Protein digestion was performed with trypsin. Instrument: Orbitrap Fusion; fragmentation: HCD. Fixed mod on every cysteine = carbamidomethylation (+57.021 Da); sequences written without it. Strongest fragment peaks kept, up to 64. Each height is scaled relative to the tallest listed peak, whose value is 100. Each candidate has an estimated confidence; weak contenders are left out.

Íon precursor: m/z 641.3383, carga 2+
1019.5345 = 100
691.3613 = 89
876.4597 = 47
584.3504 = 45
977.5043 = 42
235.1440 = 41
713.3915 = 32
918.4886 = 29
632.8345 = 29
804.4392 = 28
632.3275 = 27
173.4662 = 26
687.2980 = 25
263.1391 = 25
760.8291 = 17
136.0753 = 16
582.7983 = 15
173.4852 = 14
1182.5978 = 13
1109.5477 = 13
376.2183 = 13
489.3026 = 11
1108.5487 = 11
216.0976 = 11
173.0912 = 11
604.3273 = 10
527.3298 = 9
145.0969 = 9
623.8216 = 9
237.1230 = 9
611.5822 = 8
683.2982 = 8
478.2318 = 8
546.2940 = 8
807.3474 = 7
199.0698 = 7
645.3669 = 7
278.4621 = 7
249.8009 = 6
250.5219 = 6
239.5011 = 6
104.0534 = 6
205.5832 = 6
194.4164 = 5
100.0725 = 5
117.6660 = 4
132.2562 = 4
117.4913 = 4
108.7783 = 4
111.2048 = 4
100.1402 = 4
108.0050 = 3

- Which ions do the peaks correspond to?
  Imm-Y 136.0753, int TN 216.0976, a2 235.1440, b2 263.1391, y4 376.2183, b4 478.2318, y5 489.3026, y11-H2O++ 582.7983, y6 604.3273, parent-H2O++ 632.3275, parent-H2O++ isotope 632.8345, y7 691.3613, y8 804.4392, y9 918.4886, y10 1019.5345, y11 1182.5978

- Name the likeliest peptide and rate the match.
  VYTNISDISAAK
Reliability: very high

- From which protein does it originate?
  Aspartate--tRNA ligase, cytoplasmic (drs1, B6K008), residues 91 to 102.